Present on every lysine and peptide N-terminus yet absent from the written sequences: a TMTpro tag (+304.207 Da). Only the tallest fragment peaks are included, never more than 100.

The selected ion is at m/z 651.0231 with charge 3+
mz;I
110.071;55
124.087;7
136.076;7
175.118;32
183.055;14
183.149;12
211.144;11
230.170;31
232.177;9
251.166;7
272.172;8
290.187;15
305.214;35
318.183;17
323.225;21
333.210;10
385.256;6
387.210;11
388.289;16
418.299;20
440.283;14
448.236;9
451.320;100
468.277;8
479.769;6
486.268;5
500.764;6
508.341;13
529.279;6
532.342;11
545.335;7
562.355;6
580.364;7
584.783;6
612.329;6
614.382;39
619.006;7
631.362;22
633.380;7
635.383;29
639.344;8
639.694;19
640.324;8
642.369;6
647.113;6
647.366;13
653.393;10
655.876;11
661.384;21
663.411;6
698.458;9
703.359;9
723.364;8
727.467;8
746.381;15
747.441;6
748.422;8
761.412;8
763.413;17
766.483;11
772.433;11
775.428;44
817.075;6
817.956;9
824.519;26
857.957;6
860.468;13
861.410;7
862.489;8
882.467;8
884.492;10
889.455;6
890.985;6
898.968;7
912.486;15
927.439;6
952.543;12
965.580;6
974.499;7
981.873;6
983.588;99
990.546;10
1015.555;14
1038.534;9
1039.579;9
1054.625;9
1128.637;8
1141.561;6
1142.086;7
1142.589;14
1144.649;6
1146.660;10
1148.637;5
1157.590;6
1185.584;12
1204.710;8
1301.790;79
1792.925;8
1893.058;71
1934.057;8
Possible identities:
* LNENHSGELW(+15.99)K: fairly confident, 90%
PTMs: oxidation on W10
Calculated mass: 1950.0456 Da
Intensity explained: 29%
Bond coverage: 9 of 10
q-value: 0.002
From protein: Scaffold protein ILK (Ilk, O55222)
Measured neutral mass: 1950.047 Da
Fragment assignments:
110.07,imm. H
305.21,whole tag
418.30,b1
448.24,b5-NH3(2+)
451.32,y1
532.34,b2
584.78,b8-NH3(2+)
635.38,y2-H2O
653.39,y2
661.38,b3
766.48,y3
775.43,b4
884.49,a5
912.49,b5
952.54,y5
1038.53,b7-H2O
1039.58,y6
1157.59,a8
1185.58,b8

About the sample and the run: The biological source of the sample is Mus musculus. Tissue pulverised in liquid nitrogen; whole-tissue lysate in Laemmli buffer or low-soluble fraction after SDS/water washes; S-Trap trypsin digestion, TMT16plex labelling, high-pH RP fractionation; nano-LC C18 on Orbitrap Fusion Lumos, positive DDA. Experimental condition: strain: C57BL/6J; genotype: wild type; mixed in run: ages 6, 15, 24 and 30 months. Proteins were proteolysed with trypsin. Which instrument? Orbitrap Fusion Lumos.